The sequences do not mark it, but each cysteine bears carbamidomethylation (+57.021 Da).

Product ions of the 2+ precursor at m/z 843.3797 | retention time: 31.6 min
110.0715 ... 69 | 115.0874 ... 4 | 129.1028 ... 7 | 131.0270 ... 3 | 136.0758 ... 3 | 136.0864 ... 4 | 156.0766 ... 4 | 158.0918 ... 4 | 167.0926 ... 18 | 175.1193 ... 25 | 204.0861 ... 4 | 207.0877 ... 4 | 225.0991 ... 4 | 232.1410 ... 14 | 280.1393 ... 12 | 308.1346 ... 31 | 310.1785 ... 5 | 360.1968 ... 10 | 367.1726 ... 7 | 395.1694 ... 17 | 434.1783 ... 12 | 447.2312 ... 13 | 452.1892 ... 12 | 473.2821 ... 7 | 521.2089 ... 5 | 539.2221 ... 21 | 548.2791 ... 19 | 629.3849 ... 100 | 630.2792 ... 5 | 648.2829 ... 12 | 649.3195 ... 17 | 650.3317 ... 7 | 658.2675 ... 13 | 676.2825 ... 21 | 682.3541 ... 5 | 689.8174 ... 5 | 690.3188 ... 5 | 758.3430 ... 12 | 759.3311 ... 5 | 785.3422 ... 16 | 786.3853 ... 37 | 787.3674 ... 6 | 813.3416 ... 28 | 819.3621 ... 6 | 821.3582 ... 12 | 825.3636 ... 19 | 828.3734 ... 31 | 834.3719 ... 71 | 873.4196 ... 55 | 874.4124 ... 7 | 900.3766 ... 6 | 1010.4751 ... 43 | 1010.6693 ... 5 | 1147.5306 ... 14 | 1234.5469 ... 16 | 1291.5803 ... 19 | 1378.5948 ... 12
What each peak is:
- 834.3719: precursor-H2O++
- 110.0715: Imm-H
- 873.4196: y8
- 1010.4751: y9
- 786.3853: y7
- 308.1346: b3
- 813.3416: b8
- 175.1193: y1
- 676.2825: b7
- 539.2221: b6
- 1291.5803: y12
- 548.2791: y5
- 649.3195: y6
- 395.1694: b4
- 1234.5469: y11
- 785.3422: a8
- 232.1410: y2
- 1147.5306: y10
- 658.2675: b7-H2O
- 447.2312: y4
- 648.2829: a7
- 758.3430: y14++
- 280.1393: a3
- 452.1892: b5
- 434.1783: b5-H2O
- 360.1968: y3
- 367.1726: a4
- 900.3766: b9
- 521.2089: b6-H2O
- 690.3188: y13++ isotope
- 689.8174: y13++
- 225.0991: HS internal
- 158.0918: y1-NH3
- 207.0877: HS-H2O internal
Leading candidate: (+26)-SGHSGSHHSHTTSQGR (prob. 90%)
PTMs: an acetaldehyde adduct on the N-terminus
Calculated monoisotopic mass: 1684.7414 Da
Cleavages seen: 14 of 15
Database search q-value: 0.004
From protein: Filaggrin (FLG, P20930)
Species: Homo sapiens
Neutral mass: 1684.745 Da

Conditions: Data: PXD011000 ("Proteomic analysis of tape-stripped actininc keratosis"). Species: Homo sapiens. Tape-stripped stratum corneum; RapiGest extraction with sonication and heating, TCEP reduction, iodoacetamide alkylation, trypsin digestion, Oasis HLB desalting; label-free LC-MS/MS on Q Exactive. Experimental condition: material: skin stratum corneum (tape strip); clinical group: actinic keratosis lesion. Protein cleavage by trypsin. Data were collected with HCD fragmentation on Q Exactive.